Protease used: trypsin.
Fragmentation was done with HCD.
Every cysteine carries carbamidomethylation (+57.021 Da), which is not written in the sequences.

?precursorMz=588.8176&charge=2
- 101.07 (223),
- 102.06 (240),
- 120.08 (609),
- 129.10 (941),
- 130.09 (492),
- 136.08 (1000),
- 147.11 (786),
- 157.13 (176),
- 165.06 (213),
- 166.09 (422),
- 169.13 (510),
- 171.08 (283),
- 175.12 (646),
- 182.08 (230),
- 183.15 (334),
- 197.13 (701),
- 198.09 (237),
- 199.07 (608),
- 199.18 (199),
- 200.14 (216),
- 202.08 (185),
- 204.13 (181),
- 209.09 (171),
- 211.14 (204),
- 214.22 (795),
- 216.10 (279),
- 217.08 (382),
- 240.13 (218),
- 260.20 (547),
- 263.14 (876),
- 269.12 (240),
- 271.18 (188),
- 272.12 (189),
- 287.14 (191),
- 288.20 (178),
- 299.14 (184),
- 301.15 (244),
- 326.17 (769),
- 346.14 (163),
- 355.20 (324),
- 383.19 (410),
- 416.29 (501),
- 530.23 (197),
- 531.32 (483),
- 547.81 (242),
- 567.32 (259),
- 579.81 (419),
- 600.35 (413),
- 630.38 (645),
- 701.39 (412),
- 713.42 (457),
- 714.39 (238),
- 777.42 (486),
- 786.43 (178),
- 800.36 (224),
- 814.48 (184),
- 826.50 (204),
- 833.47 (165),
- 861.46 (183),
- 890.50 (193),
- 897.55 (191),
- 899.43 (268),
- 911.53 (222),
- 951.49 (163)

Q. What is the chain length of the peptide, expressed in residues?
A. 11 residues long.

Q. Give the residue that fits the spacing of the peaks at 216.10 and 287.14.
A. For a gap of 71.04, the match is alanine (A), with residue mass 71.04.

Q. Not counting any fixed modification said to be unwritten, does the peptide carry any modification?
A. Yes. Reportable: oxidation on M5 and deamidation on N7.

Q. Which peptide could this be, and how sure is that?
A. QSALM[+15.9949]VN[+0.9840]GVLK
Confidence in the match: 99%

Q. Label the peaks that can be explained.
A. 129.10 is y1-H2O | 147.11 is y1 | 630.38 is y6 | 199.07 is b2-NH3 | 260.20 is y2 | 416.29 is y4 | 130.09 is y1-NH3 | 777.42 is y7 | 531.32 is y5 | 713.42 is y7-CH4SO | 579.81 is precursor-H2O++ | 383.19 is b4-NH3 | 216.10 is b2 | 899.43 is b9-H2O | 269.12 is b3-H2O | 198.09 is b2-H2O | 800.36 is b8-H2O | 101.07 is a1 | 826.50 is y8-CH4SO | 530.23 is b5-NH3 | 890.50 is y8 | 897.55 is y9-CH4SO | 287.14 is b3 | 272.12 is int VN[+0.9840]G

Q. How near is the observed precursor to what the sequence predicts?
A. Calc. m/z 588.8183, error -1.2 ppm.

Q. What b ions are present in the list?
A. b2 and b3.

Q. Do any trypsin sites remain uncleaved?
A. None present.

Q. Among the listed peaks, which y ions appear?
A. y1, y2, y4, y5, y6, y7 and y8.